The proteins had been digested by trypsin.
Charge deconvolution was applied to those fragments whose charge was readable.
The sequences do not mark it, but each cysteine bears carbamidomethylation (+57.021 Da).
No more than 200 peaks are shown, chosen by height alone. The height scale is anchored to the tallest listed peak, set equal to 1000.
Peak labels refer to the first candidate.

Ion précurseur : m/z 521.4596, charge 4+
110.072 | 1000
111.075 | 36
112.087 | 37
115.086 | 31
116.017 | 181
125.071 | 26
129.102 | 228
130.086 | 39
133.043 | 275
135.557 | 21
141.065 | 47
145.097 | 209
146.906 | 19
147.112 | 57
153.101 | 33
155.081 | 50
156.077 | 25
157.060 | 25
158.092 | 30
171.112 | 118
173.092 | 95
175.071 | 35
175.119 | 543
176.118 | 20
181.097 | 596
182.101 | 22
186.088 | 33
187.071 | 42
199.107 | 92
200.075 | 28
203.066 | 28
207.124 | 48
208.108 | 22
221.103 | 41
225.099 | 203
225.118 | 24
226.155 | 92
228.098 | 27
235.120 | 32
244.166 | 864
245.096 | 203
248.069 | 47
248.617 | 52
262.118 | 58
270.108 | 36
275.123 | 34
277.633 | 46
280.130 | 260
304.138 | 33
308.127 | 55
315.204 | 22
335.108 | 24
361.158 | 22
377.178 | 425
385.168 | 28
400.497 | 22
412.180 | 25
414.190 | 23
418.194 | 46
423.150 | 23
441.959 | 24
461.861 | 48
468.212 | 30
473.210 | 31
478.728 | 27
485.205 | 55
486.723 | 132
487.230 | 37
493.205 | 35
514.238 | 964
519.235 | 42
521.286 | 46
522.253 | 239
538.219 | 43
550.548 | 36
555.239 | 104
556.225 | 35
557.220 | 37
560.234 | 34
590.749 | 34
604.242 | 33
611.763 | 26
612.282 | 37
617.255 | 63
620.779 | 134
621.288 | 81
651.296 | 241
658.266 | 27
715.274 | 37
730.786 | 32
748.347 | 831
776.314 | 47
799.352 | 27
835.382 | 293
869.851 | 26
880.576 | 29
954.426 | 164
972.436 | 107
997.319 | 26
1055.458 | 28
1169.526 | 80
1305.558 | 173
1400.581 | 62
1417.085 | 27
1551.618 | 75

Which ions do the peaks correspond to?
Imm-H at 110.072 | Imm-H 13C at 111.075 | Imm-R-NH3 at 112.087 | Imm-C(cam) at 133.043 | int(TA-CO) at 145.097 | int(TA-H2O) at 155.081 | y1-NH3 at 158.092 | int(PT-CO) at 171.112 | int(TA) at 173.092 | int(DS-CO) at 175.071 | y1 at 175.119 | b2-CH4SO at 181.097 | b2-CH4SO 13C at 182.101 | int(AN) at 186.088 | int(AD) at 187.071 | int(PT) at 199.107 | int(DS) at 203.066 | int(PH-CO) at 207.124 | int(HS) at 225.099 | int(PH) at 235.120 | b2 at 245.096 | int(SC) at 248.069 | y4-H2O++ at 248.617 | int(HH) at 275.123 | y3 at 377.178 | y7++ at 418.194 | b5-CH4SO at 468.212 | y8++ at 486.723 | y4 at 514.238 | b6-CH4SO at 555.239 | y14+++ at 556.225 | y5 at 651.296 | b7-CH4SO at 715.274 | y6 at 748.347 | y13++ at 776.314 | y7 at 835.382 | y8-H2O at 954.426 | y8 at 972.436 | y10-CH4SO at 1169.526 | y12-CH4SO at 1400.581 | y13 at 1551.618

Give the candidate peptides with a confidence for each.
M(ox)PTADSCANM(ox)HSPHHSDR
Confidence: 0.99
Not ruled out: none close